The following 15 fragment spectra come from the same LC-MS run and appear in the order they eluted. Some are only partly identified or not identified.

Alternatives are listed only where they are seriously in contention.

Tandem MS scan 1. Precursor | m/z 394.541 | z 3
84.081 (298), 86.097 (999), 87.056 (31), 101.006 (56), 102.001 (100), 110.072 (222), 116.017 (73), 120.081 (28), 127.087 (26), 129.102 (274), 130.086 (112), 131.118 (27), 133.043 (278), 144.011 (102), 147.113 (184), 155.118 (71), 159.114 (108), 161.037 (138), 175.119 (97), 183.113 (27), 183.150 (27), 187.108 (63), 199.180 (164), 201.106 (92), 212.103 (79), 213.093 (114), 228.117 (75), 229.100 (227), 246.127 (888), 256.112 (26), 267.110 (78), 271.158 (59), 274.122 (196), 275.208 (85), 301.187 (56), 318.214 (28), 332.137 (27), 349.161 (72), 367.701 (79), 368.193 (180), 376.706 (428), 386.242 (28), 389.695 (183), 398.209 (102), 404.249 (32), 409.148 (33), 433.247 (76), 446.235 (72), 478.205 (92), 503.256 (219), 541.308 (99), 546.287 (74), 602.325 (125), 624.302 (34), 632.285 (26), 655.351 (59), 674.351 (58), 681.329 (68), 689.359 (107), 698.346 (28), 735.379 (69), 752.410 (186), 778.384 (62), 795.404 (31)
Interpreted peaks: no assignments
Peptide call: no peptide assigned

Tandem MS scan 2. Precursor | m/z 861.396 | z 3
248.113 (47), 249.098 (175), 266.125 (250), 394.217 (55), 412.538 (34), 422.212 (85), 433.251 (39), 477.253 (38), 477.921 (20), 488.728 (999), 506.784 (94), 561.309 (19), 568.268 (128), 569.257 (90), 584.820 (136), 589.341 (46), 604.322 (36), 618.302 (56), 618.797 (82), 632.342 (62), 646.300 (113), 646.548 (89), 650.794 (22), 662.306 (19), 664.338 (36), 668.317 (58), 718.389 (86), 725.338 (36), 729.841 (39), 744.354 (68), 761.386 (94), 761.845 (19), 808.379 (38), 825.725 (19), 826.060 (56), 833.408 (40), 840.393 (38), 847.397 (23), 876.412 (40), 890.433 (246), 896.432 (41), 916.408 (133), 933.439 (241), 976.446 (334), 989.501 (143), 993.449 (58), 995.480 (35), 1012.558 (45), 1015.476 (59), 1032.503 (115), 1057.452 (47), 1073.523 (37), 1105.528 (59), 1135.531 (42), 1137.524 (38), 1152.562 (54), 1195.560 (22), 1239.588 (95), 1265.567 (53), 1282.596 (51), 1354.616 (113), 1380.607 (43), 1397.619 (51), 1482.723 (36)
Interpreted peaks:
589.341: y5
718.389: y6 +E
833.408: y7 +D
890.433: y8 +G
989.501: y9 +V
1152.562: y10 +Y
266.125: b2 +HQ
422.212: b4 +GV
569.257: b5 +M(ox)
668.317: b6 +V
725.338: b7 +G
1135.531: y10-NH3
568.268: y10-NH3++
248.113: b2-H2O
249.098: b2-NH3
604.322: b6-CH4SO
394.217: a4
Peptide call: HQGVM(ox)VGMGLKDC(cam)YVGDEAQSKR picked at isotope +1 0.35

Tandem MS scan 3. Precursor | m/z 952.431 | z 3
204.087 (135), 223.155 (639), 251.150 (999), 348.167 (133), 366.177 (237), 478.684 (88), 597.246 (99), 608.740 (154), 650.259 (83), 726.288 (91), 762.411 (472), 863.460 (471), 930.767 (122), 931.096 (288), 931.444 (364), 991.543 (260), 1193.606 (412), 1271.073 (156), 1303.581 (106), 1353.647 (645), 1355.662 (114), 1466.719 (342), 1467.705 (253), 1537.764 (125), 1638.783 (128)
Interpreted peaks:
762.411: y7
863.460: y8 +T
991.543: y9 +K
1193.606: y11 +SD
1353.647: y12 +C(cam)
1466.719: y13 +I
1537.764: y14 +A
251.150: b2 +HL
366.177: b3 +D
597.246: b5 +AC(cam)
726.288: b6 +E
608.740: b11++
348.167: b3-H2O
478.684: b8-H2O++
650.259: b12-H2O++
223.155: a2
930.767: prec-CH4SO+++
931.096: prec-CH4SO+++ isotope
Peptide call: HLDAC(cam)ETM(ox)GNATAIC(cam)SDKTGTLTTNR picked at isotope +1 0.90

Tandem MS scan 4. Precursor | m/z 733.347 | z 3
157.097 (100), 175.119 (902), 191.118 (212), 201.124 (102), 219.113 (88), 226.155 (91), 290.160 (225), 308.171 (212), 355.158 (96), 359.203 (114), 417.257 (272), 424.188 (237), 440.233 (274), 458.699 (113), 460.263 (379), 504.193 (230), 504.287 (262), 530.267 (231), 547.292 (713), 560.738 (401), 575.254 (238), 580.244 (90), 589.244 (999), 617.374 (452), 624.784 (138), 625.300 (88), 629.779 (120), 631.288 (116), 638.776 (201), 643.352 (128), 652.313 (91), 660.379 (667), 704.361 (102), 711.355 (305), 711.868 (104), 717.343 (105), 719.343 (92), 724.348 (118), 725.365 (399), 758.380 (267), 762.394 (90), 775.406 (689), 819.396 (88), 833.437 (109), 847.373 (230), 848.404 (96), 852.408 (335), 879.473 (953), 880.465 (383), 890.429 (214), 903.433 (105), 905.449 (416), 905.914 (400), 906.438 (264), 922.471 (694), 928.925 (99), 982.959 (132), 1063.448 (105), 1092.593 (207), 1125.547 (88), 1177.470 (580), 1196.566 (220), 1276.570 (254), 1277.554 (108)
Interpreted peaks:
175.119: y1 +R
460.263: y3 +NK(carb)
547.292: y4 +S
660.379: y5 +L
775.406: y6 +D
922.471: y7 +F
308.171: b3 +GIH
631.288: b6 +GEH
847.373: b8 +SE
424.188: b8++
1063.448: b10 +SE
560.738: b11++ +G
1177.470: b12 +G
589.244: b12++
1276.570: b13 +V
638.776: b13++
530.267: y4-NH3
643.352: y5-NH3
758.380: y6-NH3
905.449: y7-NH3
290.160: b3-H2O
458.699: b9-H2O++
580.244: b12-H2O++
629.779: b13-H2O++
157.097: int GV
201.124: int LS
Peptide call: GIHGEHSESEGGVFDLSNK(carb)R 0.90

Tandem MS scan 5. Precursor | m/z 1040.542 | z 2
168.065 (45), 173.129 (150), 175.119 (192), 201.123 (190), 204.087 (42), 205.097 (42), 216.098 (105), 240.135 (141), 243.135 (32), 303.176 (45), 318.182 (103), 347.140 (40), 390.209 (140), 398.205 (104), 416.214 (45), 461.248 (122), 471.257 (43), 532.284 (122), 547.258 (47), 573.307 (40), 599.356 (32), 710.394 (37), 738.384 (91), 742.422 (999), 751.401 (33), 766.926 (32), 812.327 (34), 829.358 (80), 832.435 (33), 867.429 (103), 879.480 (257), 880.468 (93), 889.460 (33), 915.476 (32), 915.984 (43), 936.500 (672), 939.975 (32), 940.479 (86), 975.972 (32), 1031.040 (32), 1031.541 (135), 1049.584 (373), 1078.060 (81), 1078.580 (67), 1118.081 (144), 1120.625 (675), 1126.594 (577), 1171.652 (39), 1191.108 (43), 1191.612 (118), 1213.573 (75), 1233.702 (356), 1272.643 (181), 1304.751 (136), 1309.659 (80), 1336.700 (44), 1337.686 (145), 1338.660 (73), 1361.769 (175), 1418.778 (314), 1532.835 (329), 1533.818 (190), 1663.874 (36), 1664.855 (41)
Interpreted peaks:
175.119: y1 +R
303.176: y3 +GA
390.209: y4 +S
461.248: y5 +A
532.284: y6 +A
742.422: y8 +PL
879.480: y9 +H
936.500: y10 +G
1049.584: y11 +L
1120.625: y12 +A
1233.702: y13 +I
1304.751: y14 +A
1361.769: y15 +G
1418.778: y16 +G
1532.835: y17 +N
766.926: y17++
1663.874: y18 +M
832.435: y18++
889.460: y19++ +N
939.975: y20++ +T
201.123: b2 +SI
416.214: b4 +TN
547.258: b5 +M
880.468: y19-H2O++
398.205: b4-H2O
829.358: b9-NH3
173.129: a2
1031.040: prec-H2O++
1031.541: prec-NH3++
216.098: int TN
347.140: int TNM
940.479: y20++ isotope
Peptide call: SITNMNGGAIALGHPLAASGAR picked at isotope +1 0.90; or SITNMN(deam)GGAIALGHPLAASGAR 0.05
A deamidated peptide is hard to tell from a heavier isotope of the unmodified one.

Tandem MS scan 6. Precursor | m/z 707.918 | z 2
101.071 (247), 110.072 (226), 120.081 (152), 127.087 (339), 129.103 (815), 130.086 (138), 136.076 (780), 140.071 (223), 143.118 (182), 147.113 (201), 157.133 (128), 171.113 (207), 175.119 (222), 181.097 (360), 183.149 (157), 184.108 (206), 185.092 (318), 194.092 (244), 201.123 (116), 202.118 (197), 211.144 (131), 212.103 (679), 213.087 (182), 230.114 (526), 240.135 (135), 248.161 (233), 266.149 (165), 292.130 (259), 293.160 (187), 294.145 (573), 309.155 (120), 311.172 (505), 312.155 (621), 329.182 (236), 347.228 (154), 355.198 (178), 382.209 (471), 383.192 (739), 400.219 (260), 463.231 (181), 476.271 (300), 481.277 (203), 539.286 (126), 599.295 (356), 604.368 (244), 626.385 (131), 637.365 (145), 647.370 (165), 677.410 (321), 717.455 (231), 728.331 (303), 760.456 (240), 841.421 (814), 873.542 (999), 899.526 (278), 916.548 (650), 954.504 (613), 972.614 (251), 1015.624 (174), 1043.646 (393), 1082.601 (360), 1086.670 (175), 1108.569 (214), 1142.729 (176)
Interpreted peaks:
147.113: y1 +K
248.161: y2 +T
347.228: y3 +V
476.271: y4 +E
647.370: y5 +K(carb)
760.456: y6 +I
916.548: y8 +GV
1015.624: y9 +V
230.114: b2 +QT
329.182: b3 +V
400.219: b4 +A
129.103: y1-H2O
130.086: y1-NH3
899.526: y8-NH3
212.103: b2-H2O
213.087: b2-NH3
311.172: b3-H2O
312.155: b3-NH3
382.209: b4-H2O
383.192: b4-NH3
481.277: b5-H2O
539.286: b6-NH3
637.365: b7-H2O
101.071: a1
202.118: a2
Peptide call: QTVAVGVIK(carb)EVTK 0.90

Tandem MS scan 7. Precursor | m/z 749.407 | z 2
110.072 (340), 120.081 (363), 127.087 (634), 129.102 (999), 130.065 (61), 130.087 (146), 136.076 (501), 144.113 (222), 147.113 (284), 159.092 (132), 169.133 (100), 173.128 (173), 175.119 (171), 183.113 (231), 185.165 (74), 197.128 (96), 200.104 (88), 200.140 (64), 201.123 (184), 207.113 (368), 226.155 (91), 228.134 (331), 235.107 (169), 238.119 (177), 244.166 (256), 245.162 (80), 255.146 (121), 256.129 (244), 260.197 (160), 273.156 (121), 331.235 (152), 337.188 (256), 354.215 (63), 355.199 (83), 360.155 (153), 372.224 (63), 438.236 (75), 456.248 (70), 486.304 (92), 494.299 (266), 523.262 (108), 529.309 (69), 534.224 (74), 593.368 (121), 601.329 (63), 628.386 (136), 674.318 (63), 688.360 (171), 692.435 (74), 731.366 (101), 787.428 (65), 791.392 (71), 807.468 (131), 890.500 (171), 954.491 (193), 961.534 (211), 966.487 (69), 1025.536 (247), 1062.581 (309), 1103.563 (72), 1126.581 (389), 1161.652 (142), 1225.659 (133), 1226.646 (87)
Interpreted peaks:
147.113: y1 +K
260.197: y2 +L
331.235: y3 +A
494.299: y4 +Y
593.368: y5 +V
692.435: y6 +V
807.468: y7 +D
954.491: y8 +M(ox)
1025.536: y9 +A
1126.581: y10 +T
1225.659: y11 +V
273.156: b2 +K(carb)T
372.224: b3 +V
129.102: y1-H2O
130.087: y1-NH3
890.500: y8-CH4SO
961.534: y9-CH4SO
1062.581: y10-CH4SO
1161.652: y11-CH4SO
255.146: b2-H2O
256.129: b2-NH3
354.215: b3-H2O
355.199: b3-NH3
456.248: b4-NH3
674.318: b6-NH3
144.113: a1
245.162: a2
136.076: immonium Y
Peptide call: K(carb)TVTAM(ox)DVVYALK 0.90

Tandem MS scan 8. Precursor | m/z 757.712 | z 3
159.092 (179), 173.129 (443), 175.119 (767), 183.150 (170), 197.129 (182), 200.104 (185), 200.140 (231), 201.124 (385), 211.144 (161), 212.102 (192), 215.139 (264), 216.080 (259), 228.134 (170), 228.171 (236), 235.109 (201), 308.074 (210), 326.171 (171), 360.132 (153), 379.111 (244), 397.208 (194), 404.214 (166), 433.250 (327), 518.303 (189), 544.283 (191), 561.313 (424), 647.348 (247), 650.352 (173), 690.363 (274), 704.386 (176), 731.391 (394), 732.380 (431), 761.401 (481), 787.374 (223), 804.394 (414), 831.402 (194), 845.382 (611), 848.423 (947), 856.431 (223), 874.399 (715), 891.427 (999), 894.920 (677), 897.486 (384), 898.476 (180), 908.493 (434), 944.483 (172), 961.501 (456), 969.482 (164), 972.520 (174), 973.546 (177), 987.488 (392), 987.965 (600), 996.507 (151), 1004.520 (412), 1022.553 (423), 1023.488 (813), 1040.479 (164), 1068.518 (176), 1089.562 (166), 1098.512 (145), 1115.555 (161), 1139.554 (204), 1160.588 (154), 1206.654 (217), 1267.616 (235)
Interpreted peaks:
175.119: y1 +R
433.250: y3 +SK(carb)
561.313: y4 +Q
690.363: y5 +E
804.394: y6 +N
891.427: y7 +S
1004.520: y8 +L
228.171: b2 +VK
704.386: b6
908.493: b8 +GF
1068.518: b9 +C(cam)
1139.554: b10 +A
1267.616: b11 +Q
544.283: y4-NH3
787.374: y6-NH3
874.399: y7-NH3
987.488: y8-NH3
1115.555: y9-NH3
211.144: b2-NH3
1040.479: b18-NH3++
360.132: int C(cam)AQ
Peptide call: VKLTDFGFC(cam)AQLSNEQSK(carb)R 0.90

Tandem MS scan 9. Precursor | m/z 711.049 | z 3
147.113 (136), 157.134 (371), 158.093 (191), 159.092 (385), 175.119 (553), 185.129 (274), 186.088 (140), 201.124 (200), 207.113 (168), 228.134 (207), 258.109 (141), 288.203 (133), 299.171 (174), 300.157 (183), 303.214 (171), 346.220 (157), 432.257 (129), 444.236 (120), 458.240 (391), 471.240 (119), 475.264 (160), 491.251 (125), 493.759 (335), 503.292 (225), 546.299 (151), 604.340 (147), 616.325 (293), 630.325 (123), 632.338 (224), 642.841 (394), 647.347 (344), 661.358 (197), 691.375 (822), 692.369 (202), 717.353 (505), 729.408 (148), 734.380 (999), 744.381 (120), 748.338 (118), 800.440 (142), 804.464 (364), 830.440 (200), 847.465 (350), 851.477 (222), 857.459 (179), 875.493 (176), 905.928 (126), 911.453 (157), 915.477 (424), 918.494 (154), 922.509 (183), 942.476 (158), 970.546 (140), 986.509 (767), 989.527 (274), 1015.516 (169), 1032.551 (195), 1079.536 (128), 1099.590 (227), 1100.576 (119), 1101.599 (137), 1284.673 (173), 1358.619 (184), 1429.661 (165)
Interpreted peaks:
175.119: y1 +R
346.220: y2 +K(carb)
475.264: y3 +E
546.299: y4 +A
647.347: y5 +T
734.380: y6 +S
847.465: y7 +I
918.494: y8 +A
1032.551: y9 +N
616.325: b5
729.408: b6 +L
800.440: b7 +A
915.477: b8 +D
458.240: b8++
986.509: b9 +A
493.759: b9++
1099.590: b10 +L
1284.673: b12 +NA
642.841: b12++
158.093: y1-NH3
630.325: y5-NH3
717.353: y6-NH3
830.440: y7-NH3
1015.516: y9-NH3
851.477: b8-CH4SO
922.509: b9-CH4SO
157.134: int LA-CO
185.129: int LA
186.088: int NA
201.124: int IS
228.134: int LN
258.109: int ADA
299.171: int ALN
300.157: int LAD
Peptide call: VRM(ox)NVLADALNAISTAEK(carb)R 0.90

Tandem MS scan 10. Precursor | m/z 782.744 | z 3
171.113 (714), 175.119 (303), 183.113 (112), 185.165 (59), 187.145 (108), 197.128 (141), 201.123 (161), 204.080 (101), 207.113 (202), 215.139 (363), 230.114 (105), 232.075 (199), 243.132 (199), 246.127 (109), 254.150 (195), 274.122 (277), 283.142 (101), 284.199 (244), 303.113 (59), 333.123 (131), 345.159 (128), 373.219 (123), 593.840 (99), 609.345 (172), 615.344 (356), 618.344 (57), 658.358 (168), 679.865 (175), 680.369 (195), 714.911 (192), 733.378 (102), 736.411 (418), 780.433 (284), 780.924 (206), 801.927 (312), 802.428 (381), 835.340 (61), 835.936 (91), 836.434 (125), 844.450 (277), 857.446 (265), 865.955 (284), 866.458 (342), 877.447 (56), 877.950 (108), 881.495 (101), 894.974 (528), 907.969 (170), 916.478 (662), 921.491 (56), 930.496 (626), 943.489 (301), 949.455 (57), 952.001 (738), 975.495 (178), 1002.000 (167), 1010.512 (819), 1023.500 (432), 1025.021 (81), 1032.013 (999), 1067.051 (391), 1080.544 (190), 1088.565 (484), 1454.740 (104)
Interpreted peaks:
175.119: y1 +R
373.219: y3 +PT
615.344: y10++
679.865: y11++ +E
736.411: y12++ +L
801.927: y13++ +M
865.955: y14++ +Q
916.478: y15++ +T
952.001: y16++ +A
1032.013: y17++ +C(cam)
1088.565: y18++ +I
171.113: b2 +AV
284.199: b3 +I
609.345: y5-NH3
881.495: y7-NH3
857.446: y14-NH3++
907.969: y15-NH3++
943.489: y16-NH3++
1023.500: y17-NH3++
187.145: int IT-CO
197.128: int IT-H2O
204.080: int C(cam)A-CO
215.139: int IT
230.114: int TQ
232.075: int C(cam)A
243.132: int LE
246.127: int IC(cam)-CO
274.122: int IC(cam)
333.123: int C(cam)AT
345.159: int IC(cam)A
680.369: y11++ isotope
802.428: y13++ isotope
866.458: y14++ isotope
Peptide call: AVIC(cam)ATQMLESMITK(carb)PRPTR 0.85

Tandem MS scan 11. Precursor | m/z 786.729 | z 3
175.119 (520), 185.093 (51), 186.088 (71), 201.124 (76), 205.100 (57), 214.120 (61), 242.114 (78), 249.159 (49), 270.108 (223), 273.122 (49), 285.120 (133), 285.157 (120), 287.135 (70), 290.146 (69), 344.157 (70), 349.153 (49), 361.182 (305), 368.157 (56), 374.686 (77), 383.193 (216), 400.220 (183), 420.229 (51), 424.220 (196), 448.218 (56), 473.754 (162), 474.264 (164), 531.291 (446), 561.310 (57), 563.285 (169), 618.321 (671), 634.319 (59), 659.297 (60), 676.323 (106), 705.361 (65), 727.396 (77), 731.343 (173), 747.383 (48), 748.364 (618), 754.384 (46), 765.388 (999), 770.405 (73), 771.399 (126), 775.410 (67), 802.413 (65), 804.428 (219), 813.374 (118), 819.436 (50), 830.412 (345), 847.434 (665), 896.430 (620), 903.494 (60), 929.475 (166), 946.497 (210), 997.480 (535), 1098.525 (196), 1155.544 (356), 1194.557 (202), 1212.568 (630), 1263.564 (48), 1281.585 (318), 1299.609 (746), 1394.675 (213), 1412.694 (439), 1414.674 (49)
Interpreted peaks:
175.119: y1 +R
290.146: y2 +D
361.182: y3 +A
474.264: y4 +I
531.291: y5 +G
618.321: y6 +S
765.388: y7 +F
383.193: y7++
896.430: y8 +M
997.480: y9 +T
1098.525: y10 +T
1155.544: y11 +G
1212.568: y12 +G
1299.609: y13 +S
1412.694: y14 +L
287.135: b2 +(carb)-KD
400.220: b3 +L
563.285: b4 +Y
634.319: b5 +A
748.364: b6 +N
374.686: b6++
847.434: b7 +V
424.220: b7++
946.497: b8 +V
473.754: b8++
273.122: y2-NH3
344.157: y3-NH3
747.383: y7-H2O
1194.557: y12-H2O
1281.585: y13-H2O
1394.675: y14-H2O
270.108: b2-NH3
731.343: b6-NH3
830.412: b7-NH3
929.475: b8-NH3
819.436: a7
186.088: int AN
201.124: int LS
214.120: int NV
285.157: int ANV
349.153: int YAN
448.218: int YANV
Peptide call: (carb)-KDLYANVVLSGGTTMFSGIADR 0.70; or K(carb)DLYANVVLSGGTTMFSGIADR 0.20
Same sequence; the site is what is uncertain.

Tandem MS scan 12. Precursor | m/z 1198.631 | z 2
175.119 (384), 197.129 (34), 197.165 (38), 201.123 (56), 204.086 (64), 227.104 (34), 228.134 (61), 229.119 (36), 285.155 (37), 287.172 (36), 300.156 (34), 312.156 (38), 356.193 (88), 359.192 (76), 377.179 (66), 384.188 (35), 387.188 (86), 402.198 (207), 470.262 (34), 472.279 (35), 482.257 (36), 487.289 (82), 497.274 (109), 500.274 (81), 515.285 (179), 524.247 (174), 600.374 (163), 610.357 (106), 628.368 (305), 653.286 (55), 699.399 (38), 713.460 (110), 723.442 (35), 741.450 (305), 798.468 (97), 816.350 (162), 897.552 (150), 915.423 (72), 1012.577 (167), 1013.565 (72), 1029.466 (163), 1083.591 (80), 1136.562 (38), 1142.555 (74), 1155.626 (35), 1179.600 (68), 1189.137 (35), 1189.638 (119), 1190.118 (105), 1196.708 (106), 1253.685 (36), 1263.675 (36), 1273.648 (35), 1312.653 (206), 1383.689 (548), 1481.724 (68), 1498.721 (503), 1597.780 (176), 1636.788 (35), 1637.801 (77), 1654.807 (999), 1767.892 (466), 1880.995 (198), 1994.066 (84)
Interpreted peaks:
175.119: y1 +R
377.179: y3 +SD
524.247: y4 +F
653.286: y5 +E
816.350: y6 +Y
915.423: y7 +V
1029.466: y8 +N
1142.555: y9 +L
1312.653: y11 +LG
1383.689: y12 +A
1498.721: y13 +D
1597.780: y14 +V
1654.807: y15 +G
1767.892: y16 +L
1880.995: y17 +L
1994.066: y18 +L
287.172: b3 +KGT
402.198: b4 +D
515.285: b5 +L
628.368: b6 +L
741.450: b7 +L
798.468: b8 +G
897.552: b9 +V
1012.577: b10 +D
1636.788: y15-H2O
1637.801: y15-NH3
384.188: b4-H2O
497.274: b5-H2O
610.357: b6-H2O
723.442: b7-H2O
487.289: a5
600.374: a6
713.460: a7
1189.137: prec-H2O++
201.123: int DL-CO
228.134: int LN
229.119: int DL
285.155: int GLN
300.156: int DAL
387.188: int GTDL
1189.638: prec-H2O++ isotope
Peptide call: KGTDLLLGVDALGLNVYEFSDR picked at isotope +1 0.99

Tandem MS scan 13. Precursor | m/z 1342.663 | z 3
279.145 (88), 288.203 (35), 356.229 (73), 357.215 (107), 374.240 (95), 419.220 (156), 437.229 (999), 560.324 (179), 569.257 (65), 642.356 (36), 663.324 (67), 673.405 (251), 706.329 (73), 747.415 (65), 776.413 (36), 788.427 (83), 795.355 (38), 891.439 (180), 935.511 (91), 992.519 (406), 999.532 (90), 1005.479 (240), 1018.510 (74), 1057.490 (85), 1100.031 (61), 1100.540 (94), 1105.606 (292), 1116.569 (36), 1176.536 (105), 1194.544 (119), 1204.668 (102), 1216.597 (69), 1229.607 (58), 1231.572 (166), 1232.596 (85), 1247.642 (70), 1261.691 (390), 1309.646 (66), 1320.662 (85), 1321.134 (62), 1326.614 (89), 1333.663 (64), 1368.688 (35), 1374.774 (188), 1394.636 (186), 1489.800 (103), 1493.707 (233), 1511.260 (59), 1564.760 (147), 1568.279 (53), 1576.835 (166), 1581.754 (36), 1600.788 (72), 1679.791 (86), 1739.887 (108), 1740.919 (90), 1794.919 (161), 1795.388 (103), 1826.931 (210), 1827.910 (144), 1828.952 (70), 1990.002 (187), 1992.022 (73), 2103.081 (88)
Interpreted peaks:
374.240: y3 +QVK
560.324: y4 +W
673.405: y5 +L
788.427: y6 +D
935.511: y7 +F
992.519: y8 +G
1105.606: y9 +I
1204.668: y10 +V
1261.691: y11 +G
1374.774: y12 +I
1489.800: y13 +D
1576.835: y14 +S
1739.887: y15 +Y
1826.931: y16 +S
1990.002: y17 +Y
2103.081: y18 +L
437.229: b3 +WIH
663.324: b5 +PE
776.413: b6 +I
891.439: b7 +D
1005.479: b8 +N
1231.572: b10 +PE
1394.636: b11 +Y
1493.707: b12 +V
1564.760: b13 +A
1679.791: b14 +D
1018.510: b17++ +DKL
1100.031: b18++ +Y
356.229: y3-H2O
357.215: y3-NH3
419.220: b3-H2O
569.257: int PEIDN
1100.540: b18++ isotope
Peptide call: WIHPEIDNPEYVADDKLYSYSDIGVIGFDLWQVK picked at isotope +1 0.99

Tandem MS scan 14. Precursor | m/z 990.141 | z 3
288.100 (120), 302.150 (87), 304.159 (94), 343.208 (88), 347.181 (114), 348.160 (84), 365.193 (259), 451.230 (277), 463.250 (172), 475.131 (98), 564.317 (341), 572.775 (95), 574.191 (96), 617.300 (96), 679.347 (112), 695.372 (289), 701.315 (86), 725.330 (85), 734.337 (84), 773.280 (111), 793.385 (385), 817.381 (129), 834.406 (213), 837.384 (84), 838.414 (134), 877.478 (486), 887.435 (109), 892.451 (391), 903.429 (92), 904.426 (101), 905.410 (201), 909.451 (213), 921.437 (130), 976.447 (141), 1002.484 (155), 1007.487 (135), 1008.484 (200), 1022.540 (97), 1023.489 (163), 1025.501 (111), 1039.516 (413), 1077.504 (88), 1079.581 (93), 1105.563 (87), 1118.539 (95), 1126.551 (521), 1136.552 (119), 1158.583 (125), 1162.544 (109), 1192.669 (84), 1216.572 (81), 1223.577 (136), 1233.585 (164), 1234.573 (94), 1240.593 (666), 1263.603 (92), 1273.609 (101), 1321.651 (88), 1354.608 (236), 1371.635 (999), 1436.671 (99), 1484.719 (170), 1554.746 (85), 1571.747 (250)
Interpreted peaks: no assignments
Peptide call: not identified

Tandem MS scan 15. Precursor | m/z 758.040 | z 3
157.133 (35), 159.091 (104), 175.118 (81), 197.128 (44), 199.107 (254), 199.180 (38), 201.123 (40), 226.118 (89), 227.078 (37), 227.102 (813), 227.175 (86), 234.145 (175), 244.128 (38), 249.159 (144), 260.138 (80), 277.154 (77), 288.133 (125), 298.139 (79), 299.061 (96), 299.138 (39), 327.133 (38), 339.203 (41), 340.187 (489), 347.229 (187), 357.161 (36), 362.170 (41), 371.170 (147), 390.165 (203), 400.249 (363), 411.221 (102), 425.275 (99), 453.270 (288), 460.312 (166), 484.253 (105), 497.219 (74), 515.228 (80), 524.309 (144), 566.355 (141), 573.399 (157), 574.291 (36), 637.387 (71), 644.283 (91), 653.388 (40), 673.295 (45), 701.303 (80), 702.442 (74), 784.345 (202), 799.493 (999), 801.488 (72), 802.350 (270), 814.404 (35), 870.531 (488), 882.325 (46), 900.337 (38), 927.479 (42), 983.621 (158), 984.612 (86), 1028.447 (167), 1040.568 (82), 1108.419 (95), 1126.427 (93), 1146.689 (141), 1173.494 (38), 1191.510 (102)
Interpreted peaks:
234.145: y2 +SK
347.229: y3 +L
460.312: y4 +I
573.399: y5 +I
702.442: y6 +E
799.493: y7 +P
400.249: y7++
870.531: y8 +A
983.621: y9 +L
1146.689: y10 +Y
288.133: b2 +TW
900.337: b7
1126.427: b9 +PE
371.170: b3-H3PO4
484.253: b4-H3PO4
644.283: b5-H3PO4
701.303: b6-H3PO4
802.350: b7-H3PO4
882.325: b7-H2O
1028.447: b9-H3PO4
1108.419: b9-H2O
1191.510: b10-H3PO4
260.138: a2
199.107: int TP
199.180: int II-CO
201.123: int LS
227.102: int PE
227.175: int II
249.159: int YL-CO
277.154: int YL
298.139: int APE
340.187: int PEI
390.165: int PEY
411.221: int LAPE
453.270: int PEII
566.355: int PEIIL
574.291: int PEYLA
653.388: int PEIILS
159.091: immonium W
Peptide call: TWT(ph)LC(cam)GTPEYLAPEIILSK 0.80; or TWTLC(cam)GT(ph)PEYLAPEIILSK 0.10
Same sequence; the site is what is uncertain.

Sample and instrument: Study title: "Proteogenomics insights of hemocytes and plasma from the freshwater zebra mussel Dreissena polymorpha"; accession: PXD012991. This sample is of Dreissena polymorpha origin. Enzyme: trypsin. Measured on Q Exactive.